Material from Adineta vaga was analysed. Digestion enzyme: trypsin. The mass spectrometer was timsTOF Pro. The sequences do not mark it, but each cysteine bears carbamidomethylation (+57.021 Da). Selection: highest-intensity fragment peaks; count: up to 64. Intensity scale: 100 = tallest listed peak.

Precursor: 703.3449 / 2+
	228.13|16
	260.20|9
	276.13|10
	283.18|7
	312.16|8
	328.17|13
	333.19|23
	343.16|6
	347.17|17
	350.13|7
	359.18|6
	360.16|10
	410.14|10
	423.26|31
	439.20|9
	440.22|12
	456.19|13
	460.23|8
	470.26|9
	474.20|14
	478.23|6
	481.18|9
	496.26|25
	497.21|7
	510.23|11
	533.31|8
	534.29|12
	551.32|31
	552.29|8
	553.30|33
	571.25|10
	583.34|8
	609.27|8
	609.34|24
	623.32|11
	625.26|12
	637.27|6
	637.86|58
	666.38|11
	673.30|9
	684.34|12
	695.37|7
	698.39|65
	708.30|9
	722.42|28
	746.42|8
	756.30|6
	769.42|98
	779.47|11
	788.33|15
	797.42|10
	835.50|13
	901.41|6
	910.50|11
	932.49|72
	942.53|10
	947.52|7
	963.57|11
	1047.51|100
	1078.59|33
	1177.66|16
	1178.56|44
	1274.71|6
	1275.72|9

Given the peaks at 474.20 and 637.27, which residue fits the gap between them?
The gap comes to 163.07. The residue that fits is tyrosine (Y), residue mass 163.06.

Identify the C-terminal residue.
Lysine, i.e. K.

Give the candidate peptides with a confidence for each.
GGLMDYAFQYIK [99%]

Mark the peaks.
260.20 y2; 423.26 y3; 551.32 y4; 698.39 y5; 769.42 y6; 932.49 y7; 1047.51 y8; 1178.56 y9; 228.13 b3; 474.20 b5; 637.27 b6; 708.30 b7; 533.31 y4-H2O; 534.29 y4-NH3; 456.19 b5-H2O; 609.27 a6; 276.13 FQ internal; 347.17 AFQ internal; 360.16 LMD internal; 410.14 MDY internal; 439.20 FQY internal; 481.18 MDYA internal; 497.21 DYAF internal; 510.23 YAFQ internal; 552.29 FQYI internal